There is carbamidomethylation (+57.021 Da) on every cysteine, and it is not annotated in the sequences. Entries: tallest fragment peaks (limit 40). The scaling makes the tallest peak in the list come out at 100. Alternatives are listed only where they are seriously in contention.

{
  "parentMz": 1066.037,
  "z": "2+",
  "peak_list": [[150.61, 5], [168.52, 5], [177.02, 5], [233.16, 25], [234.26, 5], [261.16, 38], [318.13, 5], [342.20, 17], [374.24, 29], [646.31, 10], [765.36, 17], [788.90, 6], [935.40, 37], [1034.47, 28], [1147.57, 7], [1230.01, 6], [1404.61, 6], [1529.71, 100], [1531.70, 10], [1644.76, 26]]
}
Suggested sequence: FILLDPNGNIVSSDATRPSD
Estimated confidence: 90%
Competing matches: none in contention
Modified residues: none | Elemental formula: C92H147N25O33 | Monoisotopic mass: 2130.0593 Da | Bonds covered: 9 of 19 | Protein match: Alkyl hydroperoxide reductase/ Thiol specific antioxidant/ Mal allergen (Fjoh_1249, A5FKJ3) | Observed mass: 2130.059 Da | Termini: one end was not made by the enzyme
Identified fragments:
y3	318.13
y6	646.31
y9	935.40
y10	1034.47
y11	1147.57
y15	1529.71
y15^2	765.36
y16	1644.76
b2	261.16
b3	374.24
a2	233.16
internal-LLD	342.20

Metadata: The sample analysed here came from Flavobacterium johnsoniae. Peptides were generated by digestion with trypsin. Acquisition instrument: Q Exactive Plus. These are deconvoluted peaks, so an ion of higher charge, the precursor included, can appear at its 1+ m/z.